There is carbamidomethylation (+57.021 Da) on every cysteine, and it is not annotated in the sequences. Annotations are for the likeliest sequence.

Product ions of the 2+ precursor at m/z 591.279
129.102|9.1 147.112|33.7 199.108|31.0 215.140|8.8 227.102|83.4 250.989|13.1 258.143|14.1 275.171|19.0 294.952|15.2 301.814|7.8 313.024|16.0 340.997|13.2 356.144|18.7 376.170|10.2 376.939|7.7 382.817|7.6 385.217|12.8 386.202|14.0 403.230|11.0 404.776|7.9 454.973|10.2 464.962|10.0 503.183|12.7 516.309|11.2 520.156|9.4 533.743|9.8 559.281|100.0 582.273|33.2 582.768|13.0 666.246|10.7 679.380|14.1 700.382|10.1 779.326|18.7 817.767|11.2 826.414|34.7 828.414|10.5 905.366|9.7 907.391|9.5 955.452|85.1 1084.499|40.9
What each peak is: 147.11 -> y1 +K; 275.17 -> y2 +Q; 403.23 -> y3 +Q; 516.31 -> y4 +I; 679.38 -> y5 +Y; 826.41 -> y6 +M[+15.9949]; 955.45 -> y7 +E; 1084.50 -> y8 +E; 227.10 -> b2 +PE; 356.14 -> b3 +E; 503.18 -> b4 +M[+15.9949]; 666.25 -> b5 +Y; 779.33 -> b6 +I; 907.39 -> b7 +Q; 129.10 -> y1-H2O; 258.14 -> y2-NH3; 385.22 -> y3-H2O; 386.20 -> y3-NH3; 533.74 -> y8-H2O(2+); 199.11 -> a2; 559.28 -> precursor-CH4SO(2+); 582.27 -> precursor-H2O(2+); 582.77 -> precursor-NH3(2+)
Match: PEEM[+15.9949]YIQQK
Probability correct: 0.99
Alternative assignments: none
Chemical formula: C51H80N12O18S | Calculated mass: 1180.5434 Da | Bonds covered: 8 of 8 | Observed mass: 1180.543 Da | Residues the ladder does not order: none

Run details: Taxonomy: Homo sapiens. Fragmentation by HCD.